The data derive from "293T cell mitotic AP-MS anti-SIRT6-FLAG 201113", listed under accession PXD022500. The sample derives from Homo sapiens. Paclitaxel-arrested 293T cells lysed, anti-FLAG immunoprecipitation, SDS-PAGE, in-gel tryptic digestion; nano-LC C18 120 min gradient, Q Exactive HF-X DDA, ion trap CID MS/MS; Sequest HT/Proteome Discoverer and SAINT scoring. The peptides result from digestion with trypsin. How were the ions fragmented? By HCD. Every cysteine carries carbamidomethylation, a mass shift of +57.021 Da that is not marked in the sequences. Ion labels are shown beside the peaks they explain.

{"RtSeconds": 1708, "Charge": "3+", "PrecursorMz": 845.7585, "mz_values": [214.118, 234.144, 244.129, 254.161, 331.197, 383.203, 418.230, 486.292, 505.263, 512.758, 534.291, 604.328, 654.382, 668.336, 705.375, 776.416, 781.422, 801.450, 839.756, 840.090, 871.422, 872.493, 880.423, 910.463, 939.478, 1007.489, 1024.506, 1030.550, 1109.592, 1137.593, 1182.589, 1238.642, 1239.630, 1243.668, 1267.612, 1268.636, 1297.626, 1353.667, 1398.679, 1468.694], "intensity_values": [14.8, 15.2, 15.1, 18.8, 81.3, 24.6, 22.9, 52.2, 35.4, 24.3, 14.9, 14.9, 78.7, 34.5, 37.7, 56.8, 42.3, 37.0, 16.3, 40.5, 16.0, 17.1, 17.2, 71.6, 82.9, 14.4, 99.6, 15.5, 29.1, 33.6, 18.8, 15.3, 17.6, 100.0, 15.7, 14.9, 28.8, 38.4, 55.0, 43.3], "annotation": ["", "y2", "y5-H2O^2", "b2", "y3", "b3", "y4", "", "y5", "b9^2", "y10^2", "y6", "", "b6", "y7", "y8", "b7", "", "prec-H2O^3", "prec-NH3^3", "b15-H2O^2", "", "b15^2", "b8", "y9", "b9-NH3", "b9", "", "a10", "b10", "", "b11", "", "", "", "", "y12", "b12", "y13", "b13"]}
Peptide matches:
#1 RPEPSTLENITDDKYATVSSPSK, 0.99
Error: +1.4 ppm
Explained intensity: 73%
Bond coverage: 18 of 22
Protein: OTU domain-containing protein 4 (OTUD4, Q01804)
Position in protein: 527-549
Taxon: Homo sapiens
Observed mass: 2534.254 Da
Residues the ladder does not order: R1-P2, P4-T6, S22-K23